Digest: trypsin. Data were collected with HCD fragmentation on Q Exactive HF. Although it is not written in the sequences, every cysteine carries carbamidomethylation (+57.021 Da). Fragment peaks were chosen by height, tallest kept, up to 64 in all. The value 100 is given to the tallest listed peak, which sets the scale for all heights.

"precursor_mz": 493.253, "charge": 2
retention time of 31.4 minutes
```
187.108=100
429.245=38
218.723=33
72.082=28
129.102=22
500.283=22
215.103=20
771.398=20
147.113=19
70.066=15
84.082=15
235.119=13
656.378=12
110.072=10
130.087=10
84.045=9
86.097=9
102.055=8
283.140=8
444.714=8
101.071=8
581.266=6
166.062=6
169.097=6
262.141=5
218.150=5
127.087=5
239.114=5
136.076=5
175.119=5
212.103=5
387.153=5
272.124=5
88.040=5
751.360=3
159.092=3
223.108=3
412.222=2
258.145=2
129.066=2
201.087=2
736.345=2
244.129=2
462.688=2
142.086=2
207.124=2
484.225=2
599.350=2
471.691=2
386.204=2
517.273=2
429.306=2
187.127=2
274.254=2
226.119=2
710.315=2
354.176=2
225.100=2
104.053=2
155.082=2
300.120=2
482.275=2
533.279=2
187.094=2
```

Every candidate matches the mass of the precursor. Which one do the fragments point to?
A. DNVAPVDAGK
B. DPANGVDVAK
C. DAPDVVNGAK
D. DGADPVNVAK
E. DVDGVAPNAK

E, i.e. DVDGVAPNAK. b and y ions with a match: 1 for A, 2 for B, 2 for C, 2 for D and 10 for E.

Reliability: high, 99%
Assigned peaks: 147.11 (y1), 218.15 (y2), 429.25 (y4), 500.28 (y5), 599.35 (y6), 656.38 (y7), 771.40 (y8), 386.20 (y8^2+), 215.10 (b2), 387.15 (b4), 129.10 (y1-H2O), 130.09 (y1-NH3), 412.22 (y4-NH3), 88.04 (a1), 187.11 (a2), 169.10 (internal-AP), 212.10 (internal-PN), 272.12 (internal-VDG), 283.14 (internal-APN), 354.18 (internal-APNA), 70.07 (Imm-P), 72.08 (Imm-V), 84.08 (Imm-K-NH3)